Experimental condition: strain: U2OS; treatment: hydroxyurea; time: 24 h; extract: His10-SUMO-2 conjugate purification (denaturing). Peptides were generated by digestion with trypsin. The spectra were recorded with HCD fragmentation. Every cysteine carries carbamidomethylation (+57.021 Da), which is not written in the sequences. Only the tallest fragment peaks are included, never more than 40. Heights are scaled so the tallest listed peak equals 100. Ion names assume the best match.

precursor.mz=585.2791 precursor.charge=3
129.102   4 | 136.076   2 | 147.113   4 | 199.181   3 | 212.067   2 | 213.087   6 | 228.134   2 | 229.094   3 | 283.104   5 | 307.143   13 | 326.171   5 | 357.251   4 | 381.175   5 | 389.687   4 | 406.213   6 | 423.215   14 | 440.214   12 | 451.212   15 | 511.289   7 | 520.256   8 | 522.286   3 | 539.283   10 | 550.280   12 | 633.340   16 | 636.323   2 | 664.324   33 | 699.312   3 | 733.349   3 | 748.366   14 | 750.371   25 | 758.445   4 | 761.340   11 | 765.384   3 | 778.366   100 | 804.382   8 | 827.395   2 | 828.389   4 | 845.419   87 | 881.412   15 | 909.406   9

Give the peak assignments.
129.102 [y1-H2O] | 136.076 [immonium Y] | 147.113 [y1] | 213.087 [int PD] | 228.134 [int LN] | 229.094 [int NN] | 307.143 [y2] | 326.171 [int PDL] | 381.175 [b6-NH3++] | 389.687 [b6++] | 406.213 [y3] | 423.215 [y7++] | 440.214 [int PDLN] | 451.212 [b3] | 520.256 [y4] | 522.286 [a4] | 539.283 [int PDLNV] | 550.280 [b4] | 633.340 [y5] | 664.324 [b5] | 699.312 [int PDLNVC] | 748.366 [y6] | 750.371 [a6] | 761.340 [b6-NH3] | 778.366 [b6] | 828.389 [y7-NH3] | 845.419 [y7] | 881.412 [a7] | 909.406 [b7]

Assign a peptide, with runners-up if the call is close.
1) RMYVNNMPDLNVCK | 99%

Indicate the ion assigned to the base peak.
m/z 778.366, ion b6, the first 6 residues (RMYVNN), charge 1+.

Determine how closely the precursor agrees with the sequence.
From the calculated m/z, 585.2776, an error of +2.6 ppm follows.